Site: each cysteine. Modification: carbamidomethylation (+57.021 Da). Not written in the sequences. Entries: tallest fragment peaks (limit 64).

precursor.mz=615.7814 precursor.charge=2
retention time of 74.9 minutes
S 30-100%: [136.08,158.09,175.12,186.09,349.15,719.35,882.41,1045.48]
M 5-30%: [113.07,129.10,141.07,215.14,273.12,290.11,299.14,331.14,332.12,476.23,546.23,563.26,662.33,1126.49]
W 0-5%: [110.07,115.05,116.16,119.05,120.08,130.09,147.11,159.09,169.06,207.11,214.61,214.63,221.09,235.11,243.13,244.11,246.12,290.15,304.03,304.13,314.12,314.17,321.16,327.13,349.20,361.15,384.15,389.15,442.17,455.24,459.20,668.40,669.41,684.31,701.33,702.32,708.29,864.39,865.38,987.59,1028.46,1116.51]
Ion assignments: 882.41 -> y7, 136.08 -> immonium Y, 719.35 -> y6, 1045.48 -> y8, 158.09 -> a2, 349.15 -> b3, 175.12 -> y1, 186.09 -> b2, 563.26 -> y4, 299.14 -> internal YY-CO, 662.33 -> y5, 332.12 -> b3-NH3, 331.14 -> b3-H2O, 476.23 -> y3, 273.12 -> y2-NH3, 546.23 -> y4-NH3, 159.09 -> immonium W, 459.20 -> y3-NH3, 169.06 -> b2-NH3, 865.38 -> y7-NH3, 327.13 -> internal YY, 384.15 -> internal YYG, 1116.51 -> y9, 389.15 -> internal SWD, 701.33 -> y6-H2O, 702.32 -> y6-NH3, 290.15 -> y2, 221.09 -> internal YG, 321.16 -> a3
Match: NAYYGVSWDR [almost certain]
Elemental formula: C56H75N15O17
Monoisotopic mass: 1229.5465 Da
Error: +1.4 ppm
From protein: Outer membrane protein (HCBAA847_1840, A0AAI8QHQ9)
Protein positions: 101-110
Protein's organism: Helicobacter cinaedi

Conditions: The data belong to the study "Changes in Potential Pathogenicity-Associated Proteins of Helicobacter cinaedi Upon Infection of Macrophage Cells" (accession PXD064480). The sample was taken from Helicobacter cinaedi CCUG 18818 = ATCC BAA-847. Sample details: strain: ATCC BAA-847. The protein sample was treated with trypsin for digestion. Instrument = Q Exactive HF.